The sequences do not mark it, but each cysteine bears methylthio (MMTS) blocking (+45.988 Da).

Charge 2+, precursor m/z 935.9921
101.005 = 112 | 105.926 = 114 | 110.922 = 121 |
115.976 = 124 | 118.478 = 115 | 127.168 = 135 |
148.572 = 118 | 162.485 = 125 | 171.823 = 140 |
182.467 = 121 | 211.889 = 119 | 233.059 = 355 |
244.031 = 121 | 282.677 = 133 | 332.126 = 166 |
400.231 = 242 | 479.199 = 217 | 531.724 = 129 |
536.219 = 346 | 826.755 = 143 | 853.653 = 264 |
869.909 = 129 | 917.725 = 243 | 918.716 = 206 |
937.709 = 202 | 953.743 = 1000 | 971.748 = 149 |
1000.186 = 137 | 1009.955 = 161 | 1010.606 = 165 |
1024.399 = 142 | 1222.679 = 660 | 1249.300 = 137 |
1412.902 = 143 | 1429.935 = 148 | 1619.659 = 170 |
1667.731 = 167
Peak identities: 233.059 b(2), 332.126 b(3), 400.231 y(3), 479.199 b(4), 536.219 b(5), 1010.606 y(9), 1222.679 y(11)
Interpretation: [+27.9949]-GM[+15.9949]VFGIPDGVLELVPQR
Chance of being right: 0.40
Measured neutral mass: 1869.970 Da

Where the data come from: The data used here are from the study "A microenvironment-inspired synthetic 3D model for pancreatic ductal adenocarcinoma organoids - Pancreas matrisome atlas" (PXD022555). In terms of species, the sample is from Mus musculus. Sample conditions: strain: C57BL/6; material: pancreas; health: normal; extract: extracellular matrix proteins. Protease used: trypsin. Tandem mass spectra were obtained on Q Exactive HF-X.